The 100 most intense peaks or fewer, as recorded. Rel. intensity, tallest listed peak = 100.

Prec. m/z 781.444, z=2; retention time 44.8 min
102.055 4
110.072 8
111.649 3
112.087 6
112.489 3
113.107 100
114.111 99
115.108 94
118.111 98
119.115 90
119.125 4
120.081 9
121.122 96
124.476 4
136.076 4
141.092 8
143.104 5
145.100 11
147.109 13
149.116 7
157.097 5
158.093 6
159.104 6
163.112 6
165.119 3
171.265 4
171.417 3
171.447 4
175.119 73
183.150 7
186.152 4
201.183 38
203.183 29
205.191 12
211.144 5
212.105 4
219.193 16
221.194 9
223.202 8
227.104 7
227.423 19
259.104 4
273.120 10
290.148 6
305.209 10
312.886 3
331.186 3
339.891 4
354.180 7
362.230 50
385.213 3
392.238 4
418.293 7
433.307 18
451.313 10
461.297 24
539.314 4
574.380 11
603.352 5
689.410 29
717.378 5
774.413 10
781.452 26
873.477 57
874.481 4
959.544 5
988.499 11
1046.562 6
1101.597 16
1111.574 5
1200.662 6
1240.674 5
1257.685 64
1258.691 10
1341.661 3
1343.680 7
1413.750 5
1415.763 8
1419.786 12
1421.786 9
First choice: (itraq8)-GVIDVGNSLIDR [firm]
Modifications: an iTRAQ 8-plex tag on the N-terminus | Calculated mass: 1560.8778 Da | Matched intensity: 67% | Backbone bonds with an ion: 10 of 11 | Observed mass: 1560.873 Da | Residues the ladder does not order: none
Labelled peaks: 175.119 y1, 290.148 y2, 603.352 y5, 717.378 y6, 774.413 y7, 873.477 y8, 988.499 y9, 1101.597 y10, 1200.662 y11, 362.230 b1, 461.297 b2, 574.380 b3, 689.410 b4, 959.544 b7, 1046.562 b8, 158.093 y1-NH3, 273.120 y2-NH3, 385.213 y3-H2O, 433.307 a2, 157.097 int(VG), 259.104 int(GNS), 112.087 immonium R-NH3, 113.107 reporter ion, 114.111 reporter ion, 115.108 reporter ion, 118.111 reporter ion, 119.115 reporter ion, 121.122 reporter ion, 874.481 y8 iso1

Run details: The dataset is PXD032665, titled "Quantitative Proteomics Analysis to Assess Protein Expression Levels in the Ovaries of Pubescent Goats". Sample species: Capra hircus. Conditions of this sample: strain: Anhui white goat; material: ovary; itraq mix: prepubertal and pubertal ovaries. The enzyme used for digestion was trypsin. Spectra from Q Exactive HF.